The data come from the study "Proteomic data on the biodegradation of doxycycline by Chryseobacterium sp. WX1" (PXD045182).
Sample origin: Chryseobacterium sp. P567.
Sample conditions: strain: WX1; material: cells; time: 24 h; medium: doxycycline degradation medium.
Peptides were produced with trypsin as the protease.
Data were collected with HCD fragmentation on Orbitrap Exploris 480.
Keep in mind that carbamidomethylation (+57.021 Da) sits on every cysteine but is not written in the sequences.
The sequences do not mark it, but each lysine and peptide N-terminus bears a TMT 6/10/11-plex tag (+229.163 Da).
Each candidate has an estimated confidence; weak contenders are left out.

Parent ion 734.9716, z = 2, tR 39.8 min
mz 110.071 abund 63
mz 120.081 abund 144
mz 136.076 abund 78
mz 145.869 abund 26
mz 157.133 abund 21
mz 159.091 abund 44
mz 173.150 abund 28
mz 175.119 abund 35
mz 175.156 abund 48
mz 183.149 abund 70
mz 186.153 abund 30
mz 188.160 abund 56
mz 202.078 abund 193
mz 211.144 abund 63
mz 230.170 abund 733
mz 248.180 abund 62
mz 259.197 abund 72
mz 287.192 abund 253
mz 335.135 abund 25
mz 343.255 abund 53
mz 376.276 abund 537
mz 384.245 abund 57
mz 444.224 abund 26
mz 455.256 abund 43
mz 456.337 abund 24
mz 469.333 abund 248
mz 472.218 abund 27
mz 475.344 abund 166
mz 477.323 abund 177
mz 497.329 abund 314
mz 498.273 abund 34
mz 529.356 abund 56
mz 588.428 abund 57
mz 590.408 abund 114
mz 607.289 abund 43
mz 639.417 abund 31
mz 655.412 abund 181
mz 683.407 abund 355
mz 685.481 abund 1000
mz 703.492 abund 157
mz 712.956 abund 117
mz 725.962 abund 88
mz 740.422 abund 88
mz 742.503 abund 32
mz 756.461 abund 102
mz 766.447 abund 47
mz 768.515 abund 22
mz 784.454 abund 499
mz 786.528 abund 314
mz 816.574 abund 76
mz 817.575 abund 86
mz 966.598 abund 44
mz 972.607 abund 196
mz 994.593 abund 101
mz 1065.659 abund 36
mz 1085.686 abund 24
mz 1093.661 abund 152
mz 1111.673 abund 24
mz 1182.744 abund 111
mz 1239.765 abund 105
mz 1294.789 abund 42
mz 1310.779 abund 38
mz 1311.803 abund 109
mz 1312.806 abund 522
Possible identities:
1. GPIWTPLVK [0.99]
Mods: only the fixed ones
Calculated monoisotopic mass: 1467.9219 Da
Precursor error: +4.6 ppm
Intensity explained: 68%
Cleavages seen: 8 of 8
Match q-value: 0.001
Residues whose order the peaks leave open: none
Peaks accounted for: 685.481: y4 | 230.170: intact tag | 376.276: y1 | 784.454: b5 | 683.407: b4 | 497.329: b3 | 786.528: y5 | 287.192: b1 | 469.333: a3 | 972.607: y6 | 655.412: a4 | 475.344: y2 | 1093.661: b8 | 1182.744: y8 | 756.461: a5 | 994.593: b7 | 725.962: precursor-H2O++ | 259.197: a1 | 183.149: internal-PI-CO | 211.144: internal-PI | 588.428: y3 | 384.245: b2 | 766.447: b5-H2O | 159.091: imm. W | 966.598: a7 | 1065.659: a8 | 498.273: internal-PIWT | 1085.686: y7 | 768.515: y5-H2O